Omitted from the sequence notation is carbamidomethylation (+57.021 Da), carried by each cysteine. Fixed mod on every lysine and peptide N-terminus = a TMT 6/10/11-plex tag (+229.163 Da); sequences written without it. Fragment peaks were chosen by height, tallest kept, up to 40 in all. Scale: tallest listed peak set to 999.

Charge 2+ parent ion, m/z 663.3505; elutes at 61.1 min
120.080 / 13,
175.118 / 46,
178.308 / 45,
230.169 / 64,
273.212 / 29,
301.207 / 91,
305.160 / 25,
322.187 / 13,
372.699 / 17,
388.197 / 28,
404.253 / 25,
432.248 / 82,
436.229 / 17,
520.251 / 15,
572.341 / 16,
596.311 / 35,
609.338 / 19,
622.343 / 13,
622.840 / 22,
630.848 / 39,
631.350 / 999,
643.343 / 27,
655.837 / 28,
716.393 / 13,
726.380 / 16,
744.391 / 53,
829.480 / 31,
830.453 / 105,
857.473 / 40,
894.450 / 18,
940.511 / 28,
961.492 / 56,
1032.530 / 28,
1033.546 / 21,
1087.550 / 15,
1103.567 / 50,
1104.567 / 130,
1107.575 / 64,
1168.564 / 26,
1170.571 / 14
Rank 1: AMPNTLM[+15.9949]FR (99%)
PTMs: oxidation on M7
Formula: C55[13C]4H97N14[15N]O15S2
Theoretical neutral mass: 1324.6835 Da
Precursor error: +2.3 ppm
Cleavages seen: 7 of 8
Neutral mass: 1324.686 Da
Residues whose order the peaks leave open: P3-N4
Annotated peaks: [(120.08, "immonium F"), (175.12, "y1"), (230.17, "cleaved tag"), (273.21, "a1"), (301.21, "b1"), (305.16, "y2-NH3"), (322.19, "y2"), (404.25, "a2"), (432.25, "b2"), (631.35, "precursor-CH4SO 2+"), (643.34, "b4"), (716.39, "a5"), (726.38, "b5-H2O"), (744.39, "b5"), (829.48, "a6"), (830.45, "y7-CH4SO"), (857.47, "b6"), (894.45, "y7"), (940.51, "b7-CH4SO"), (961.49, "y8-CH4SO")]

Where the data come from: Organism: Arabidopsis thaliana. Protein digestion was performed with trypsin. The spectra come from Orbitrap Fusion Lumos, and fragmentation was by HCD.